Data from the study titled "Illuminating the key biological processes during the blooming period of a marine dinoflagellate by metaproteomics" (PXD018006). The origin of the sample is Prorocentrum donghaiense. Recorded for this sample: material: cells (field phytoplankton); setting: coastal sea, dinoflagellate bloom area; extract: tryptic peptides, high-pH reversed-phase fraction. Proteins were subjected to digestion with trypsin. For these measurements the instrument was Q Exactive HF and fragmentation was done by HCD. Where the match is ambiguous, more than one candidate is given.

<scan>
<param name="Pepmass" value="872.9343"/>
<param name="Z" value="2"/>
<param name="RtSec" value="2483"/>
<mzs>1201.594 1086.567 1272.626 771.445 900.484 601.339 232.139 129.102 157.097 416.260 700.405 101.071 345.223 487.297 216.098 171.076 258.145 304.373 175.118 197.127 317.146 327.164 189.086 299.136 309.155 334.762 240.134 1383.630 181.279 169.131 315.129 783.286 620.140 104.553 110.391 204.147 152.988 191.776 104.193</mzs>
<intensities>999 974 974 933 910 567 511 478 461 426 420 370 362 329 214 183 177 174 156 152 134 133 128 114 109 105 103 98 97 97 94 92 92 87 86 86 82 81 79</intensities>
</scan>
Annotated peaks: 175.118 (y1), 232.139 (y2), 345.223 (y3), 416.260 (y4), 487.297 (y5), 601.339 (y6), 700.405 (y7), 771.445 (y8), 900.484 (y9), 1086.567 (y10), 1201.594 (y11), 1272.626 (y12), 157.097 (b2), 258.145 (b3), 240.134 (b3-H2O), 327.164 (b4-H2O), 129.102 (a2), 171.076 (int TS-H2O), 189.086 (int TS), 216.098 (int SQ), 299.136 (int TSQ-H2O), 315.129 (int QAD), 317.146 (int TSQ), 101.071 (imm. Q)
First choice: GVTSQADWEAVNAALGR
How sure: near certain
Other candidates: nothing close
Modifications: none | Chemical formula: C74H117N23O26 | Calculated monoisotopic mass: 1743.8540 Da | Backbone bonds with an ion: 14 of 16 | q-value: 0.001 | Precursor neutral mass: 1743.854 Da